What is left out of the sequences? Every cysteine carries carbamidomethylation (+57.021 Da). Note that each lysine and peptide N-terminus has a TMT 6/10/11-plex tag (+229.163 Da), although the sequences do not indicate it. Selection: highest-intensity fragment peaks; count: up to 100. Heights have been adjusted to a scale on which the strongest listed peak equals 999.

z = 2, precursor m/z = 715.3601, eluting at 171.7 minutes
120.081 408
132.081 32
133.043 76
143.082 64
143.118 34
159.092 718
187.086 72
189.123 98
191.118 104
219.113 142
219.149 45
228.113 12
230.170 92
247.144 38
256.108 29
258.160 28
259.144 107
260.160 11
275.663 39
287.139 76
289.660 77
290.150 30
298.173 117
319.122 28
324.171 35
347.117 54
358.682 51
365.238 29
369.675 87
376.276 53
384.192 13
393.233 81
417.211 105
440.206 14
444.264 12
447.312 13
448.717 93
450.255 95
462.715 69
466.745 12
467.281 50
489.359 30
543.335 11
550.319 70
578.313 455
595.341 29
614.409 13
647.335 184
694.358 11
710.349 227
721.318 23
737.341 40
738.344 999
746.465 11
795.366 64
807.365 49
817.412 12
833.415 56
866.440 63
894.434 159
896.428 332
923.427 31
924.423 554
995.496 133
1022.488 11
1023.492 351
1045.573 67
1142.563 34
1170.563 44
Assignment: YGQCWVFAAV (prob. 0.99)
Modifications: only the fixed ones
Intensity explained: 72%
Cleavages seen: 8 of 9
Precursor neutral mass: 1428.706 Da
Cleavage: one end was not made by the enzyme
Identified fragments:
| m/z | ion |
|---|---|
| 189.123 | y2 |
| 260.160 | y3 |
| 393.233 | b1 |
| 450.255 | b2 |
| 578.313 | b3 |
| 738.344 | b4 |
| 924.423 | b5 |
| 1023.492 | b6 |
| 1170.563 | b7 |
| 721.318 | b4-NH3 |
| 365.238 | a1 |
| 550.319 | a3 |
| 710.349 | a4 |
| 896.428 | a5 |
| 995.496 | a6 |
| 1142.563 | a7 |
| 143.082 | int AA |
| 191.118 | int FA-CO |
| 219.113 | int FA |
| 219.149 | int VF-CO |
| 247.144 | int VF |
| 290.150 | int FAA |
| 319.122 | int CW-CO |
| 347.117 | int CW |
| 120.081 | F immonium |
| 133.043 | C(cam) immonium |
| 159.092 | W immonium |
| 230.170 | intact tag |

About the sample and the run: Sample species: Homo sapiens. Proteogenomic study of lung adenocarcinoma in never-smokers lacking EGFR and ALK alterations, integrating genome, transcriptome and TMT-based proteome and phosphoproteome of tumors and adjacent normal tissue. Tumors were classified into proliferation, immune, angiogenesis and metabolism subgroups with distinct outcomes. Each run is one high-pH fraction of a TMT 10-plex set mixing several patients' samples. Sample conditions: material: lung tissue; clinical group: never-smoker lung adenocarcinoma without EGFR or ALK alteration; extract: tryptic peptides, high-pH reversed-phase fraction, global proteome; fraction: 10. Enzymatic digestion was performed using trypsin. Acquisition: HCD on Q Exactive.